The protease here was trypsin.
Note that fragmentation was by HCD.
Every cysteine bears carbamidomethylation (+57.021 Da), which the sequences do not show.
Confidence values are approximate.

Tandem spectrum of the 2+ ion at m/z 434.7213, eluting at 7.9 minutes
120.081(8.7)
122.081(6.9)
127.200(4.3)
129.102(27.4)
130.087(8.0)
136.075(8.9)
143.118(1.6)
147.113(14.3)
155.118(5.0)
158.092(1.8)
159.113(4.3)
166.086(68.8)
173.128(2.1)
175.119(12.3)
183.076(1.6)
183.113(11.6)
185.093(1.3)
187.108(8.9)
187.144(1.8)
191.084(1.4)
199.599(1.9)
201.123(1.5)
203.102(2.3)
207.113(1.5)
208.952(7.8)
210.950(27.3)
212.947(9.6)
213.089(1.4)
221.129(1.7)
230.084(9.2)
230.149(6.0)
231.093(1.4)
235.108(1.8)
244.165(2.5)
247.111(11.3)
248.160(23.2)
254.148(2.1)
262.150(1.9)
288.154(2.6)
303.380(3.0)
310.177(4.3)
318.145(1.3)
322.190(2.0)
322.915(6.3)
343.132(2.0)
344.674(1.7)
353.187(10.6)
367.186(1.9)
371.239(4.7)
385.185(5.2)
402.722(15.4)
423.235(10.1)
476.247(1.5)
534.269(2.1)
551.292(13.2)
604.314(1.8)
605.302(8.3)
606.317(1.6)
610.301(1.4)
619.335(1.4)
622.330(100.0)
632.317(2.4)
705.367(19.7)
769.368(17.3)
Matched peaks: Imm-F at 120.081; y(1)-17 at 158.092; y(1) at 175.119; b(2)-64 at 183.113; b(2) at 247.111; b(3)-64 at 254.148; b(3) at 318.145; y(2) at 322.190; y(6)-64^2 at 353.187; y(6)^2 at 385.185; precursor-64^2 at 402.722; y(3) at 423.235; y(4)-17 at 534.269; y(4) at 551.292; y(5)-18 at 604.314; y(5)-17 at 605.302; y(5) at 622.330; y(6)-64 at 705.367; y(6) at 769.368
Rank 1: VM(+15.99)AQTFR
Estimated confidence: 99%
Close rivals: none
Modified residues: oxidation on M2 | Elemental formula: C37H61N11O11S | Bond coverage: 6 of 6 | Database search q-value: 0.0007